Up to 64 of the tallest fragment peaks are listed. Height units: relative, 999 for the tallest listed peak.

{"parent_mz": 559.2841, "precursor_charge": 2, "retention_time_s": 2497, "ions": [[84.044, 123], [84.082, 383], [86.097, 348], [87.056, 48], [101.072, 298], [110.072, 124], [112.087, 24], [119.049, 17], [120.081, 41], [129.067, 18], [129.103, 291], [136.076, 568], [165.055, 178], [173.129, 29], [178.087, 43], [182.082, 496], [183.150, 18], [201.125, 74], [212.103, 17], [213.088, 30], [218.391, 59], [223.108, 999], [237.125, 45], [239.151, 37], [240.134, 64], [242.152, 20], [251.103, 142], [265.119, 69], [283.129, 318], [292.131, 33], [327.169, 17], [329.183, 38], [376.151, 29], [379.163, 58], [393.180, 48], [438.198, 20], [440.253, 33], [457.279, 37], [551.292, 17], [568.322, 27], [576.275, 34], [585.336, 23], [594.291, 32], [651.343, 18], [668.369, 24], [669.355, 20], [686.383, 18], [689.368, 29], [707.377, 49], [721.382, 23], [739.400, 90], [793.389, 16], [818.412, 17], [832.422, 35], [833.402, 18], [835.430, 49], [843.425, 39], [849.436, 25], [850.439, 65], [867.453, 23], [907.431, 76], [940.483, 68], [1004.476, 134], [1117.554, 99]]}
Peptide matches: {"SYQKSLQTY": "99%"}
PTMs: none | Molecular formula: C50H76N12O17 | Matched intensity: 72% | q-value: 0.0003 | Protein: CLIP-associating protein 2 (CLASP2, O75122) | Species: Homo sapiens | Order not fixed by the main ion series: S1-Y2, K4-S5
Marked peaks:
182.082,y1
283.129,y2
739.400,y6
867.453,y7
251.103,b2
379.163,b3
594.291,b5
707.377,b6
835.430,b7
265.119,y2-H2O
393.180,y3-H2O
850.439,y7-NH3
576.275,b5-H2O
689.368,b6-H2O
818.412,b7-NH3
223.108,a2
1117.554,parent
173.129,int. SL-CO
201.125,int. SL
242.152,int. LQ
292.131,int. YQ
329.183,int. SLQ
457.279,int. QKSL
84.044,Imm-Q-NH3
84.082,Imm-K-NH3
86.097,Imm-L/I
101.072,Imm-Q
136.076,Imm-Y

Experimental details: The sample was obtained from Homo sapiens. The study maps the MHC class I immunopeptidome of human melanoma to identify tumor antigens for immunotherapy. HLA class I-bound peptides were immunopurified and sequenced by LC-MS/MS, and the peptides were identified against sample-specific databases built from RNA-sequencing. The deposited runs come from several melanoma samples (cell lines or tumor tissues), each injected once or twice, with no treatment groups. The sample: extract: MHC class I immunoprecipitated peptides. The experiment did not involve protease digestion of the sample. Source instrument: orbitrap.